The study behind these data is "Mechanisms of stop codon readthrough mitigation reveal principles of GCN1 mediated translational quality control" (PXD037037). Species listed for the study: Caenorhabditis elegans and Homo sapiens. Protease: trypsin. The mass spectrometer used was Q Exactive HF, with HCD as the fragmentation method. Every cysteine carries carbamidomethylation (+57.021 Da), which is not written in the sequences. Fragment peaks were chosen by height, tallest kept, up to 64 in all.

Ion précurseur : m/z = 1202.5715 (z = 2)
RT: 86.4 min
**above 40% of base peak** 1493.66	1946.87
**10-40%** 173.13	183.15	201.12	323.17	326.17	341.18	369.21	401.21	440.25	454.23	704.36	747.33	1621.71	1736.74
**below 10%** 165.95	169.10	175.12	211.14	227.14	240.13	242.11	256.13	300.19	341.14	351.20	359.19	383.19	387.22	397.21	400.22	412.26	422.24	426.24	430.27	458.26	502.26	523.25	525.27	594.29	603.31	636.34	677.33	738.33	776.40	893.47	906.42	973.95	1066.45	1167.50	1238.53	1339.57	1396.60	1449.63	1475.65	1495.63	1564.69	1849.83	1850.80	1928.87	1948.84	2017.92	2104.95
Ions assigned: y1 +R at 175.12, y3 +PE at 401.21, y4 +T at 502.26, y5 +T at 603.31, y6 +T at 704.36, y8 +SD at 906.42, y9 +C at 1066.45, y10 +T at 1167.50, y11 +A at 1238.53, y12 +T at 1339.57, y13 +G at 1396.60, y14 +P at 1493.66, y14++ at 747.33, y15 +A at 1564.69, y16 +G at 1621.71, y17 +D at 1736.74, y18 +I at 1849.83, y19 +P at 1946.87, y19++ at 973.95, y20 +A at 2017.92, y21 +S at 2104.95, b2 +TV at 201.12, b3 +V at 300.19, b4 +S at 387.22, b5 +A at 458.26, y14-H2O at 1475.65, y14-H2O++ at 738.33, y19-H2O at 1928.87, b4-H2O at 369.21, b5-H2O at 440.25, b10-H2O at 893.47, a2 at 173.13, a5 at 430.27, int(AP) at 169.10, int(PI-CO) at 183.15, int(PI) at 211.14, int(SAP) at 256.13, int(PID) at 326.17, int(DGAP) at 341.14, int(PIDG) at 383.19, int(APID) at 397.21, int(PIDGA) at 454.23
Suggested sequence: TVVSAPIDGAPGTATCSDTTTPER, almost certain, 99%
Formula: C98H162N28O40S; Calculated monoisotopic mass: 2403.1224 Da; Error: +2.5 ppm; Intensity explained: 80%; Protein match: Secreted protein (CELE_ZC373.2, Q23258); Position in protein: 29-52; Species: Caenorhabditis elegans; Neutral mass: 2403.128 Da; Residues the ladder does not order: T1-V2, S17-D18, P22-E23